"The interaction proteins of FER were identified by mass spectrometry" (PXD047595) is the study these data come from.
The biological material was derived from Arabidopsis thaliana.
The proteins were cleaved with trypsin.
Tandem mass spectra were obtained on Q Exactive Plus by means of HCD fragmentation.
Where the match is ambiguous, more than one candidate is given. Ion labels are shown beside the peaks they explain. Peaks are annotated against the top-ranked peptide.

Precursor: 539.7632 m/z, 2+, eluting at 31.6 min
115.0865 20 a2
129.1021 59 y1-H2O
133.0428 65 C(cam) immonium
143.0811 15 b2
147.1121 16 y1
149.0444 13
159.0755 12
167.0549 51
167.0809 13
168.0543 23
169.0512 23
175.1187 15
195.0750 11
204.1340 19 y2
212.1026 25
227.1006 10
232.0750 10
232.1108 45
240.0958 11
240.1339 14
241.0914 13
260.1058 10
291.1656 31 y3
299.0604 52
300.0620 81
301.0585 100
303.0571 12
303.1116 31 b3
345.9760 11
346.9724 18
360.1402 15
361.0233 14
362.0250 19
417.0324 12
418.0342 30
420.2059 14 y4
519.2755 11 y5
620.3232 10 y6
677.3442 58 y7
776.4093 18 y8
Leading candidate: AAC[Carbamidomethyl]VGTVESGK (high, 99%)
Formula: C43H75N13O17S | Theoretical neutral mass: 1077.5125 Da | Intensity explained: 36% | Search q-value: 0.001 | Order not shown by the fragments: none